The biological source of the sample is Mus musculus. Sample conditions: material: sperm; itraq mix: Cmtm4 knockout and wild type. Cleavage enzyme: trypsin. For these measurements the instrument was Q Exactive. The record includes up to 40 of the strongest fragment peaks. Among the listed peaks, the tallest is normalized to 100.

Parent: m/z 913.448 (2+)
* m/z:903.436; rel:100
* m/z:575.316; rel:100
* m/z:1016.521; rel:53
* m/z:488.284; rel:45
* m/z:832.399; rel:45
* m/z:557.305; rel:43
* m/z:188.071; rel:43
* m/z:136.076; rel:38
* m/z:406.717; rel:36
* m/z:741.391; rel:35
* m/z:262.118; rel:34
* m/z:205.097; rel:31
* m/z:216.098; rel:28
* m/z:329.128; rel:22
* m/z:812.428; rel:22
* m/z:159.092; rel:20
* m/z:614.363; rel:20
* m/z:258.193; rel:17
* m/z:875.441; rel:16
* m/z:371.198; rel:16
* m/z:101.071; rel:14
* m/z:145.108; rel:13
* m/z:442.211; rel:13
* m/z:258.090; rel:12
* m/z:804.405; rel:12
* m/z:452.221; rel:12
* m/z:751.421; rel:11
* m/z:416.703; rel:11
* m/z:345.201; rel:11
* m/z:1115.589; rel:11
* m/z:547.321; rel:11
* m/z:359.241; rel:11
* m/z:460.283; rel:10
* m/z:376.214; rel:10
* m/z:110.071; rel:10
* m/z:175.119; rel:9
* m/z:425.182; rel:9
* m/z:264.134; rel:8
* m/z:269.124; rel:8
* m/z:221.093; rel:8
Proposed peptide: [+144.1021]-LTESPC[+57.0215]ALVASQYGW (0.99)
Elemental formula: C79[13C]3H124N19[15N]O25S | Calculated mass: 1824.8838 Da | Matched intensity: 72% | Precursor neutral mass: 1824.881 Da | Order not shown by the fragments: P5-C6, A10-Q12
Assignments: y1 = 205.10 | y2 = 262.12 | y3 = 425.18 | b1 = 258.19 | b2 = 359.24 | b3 = 488.28 | b4 = 575.32 | b6 = 832.40 | b7 = 903.44 | b8 = 1016.52 | b9 = 1115.59 | b4-H2O = 557.31 | a4 = 547.32 | a6 = 804.41 | a7 = 875.44 | int(SQ) = 216.10 | int(YG) = 221.09 | int(PC[+57.0215]) = 258.09 | int(PC[+57.0215]A) = 329.13 | int(PC[+57.0215]AL) = 442.21 | Imm-Q = 101.07 | Imm-Y = 136.08 | Imm-W = 159.09 | tag ion = 145.11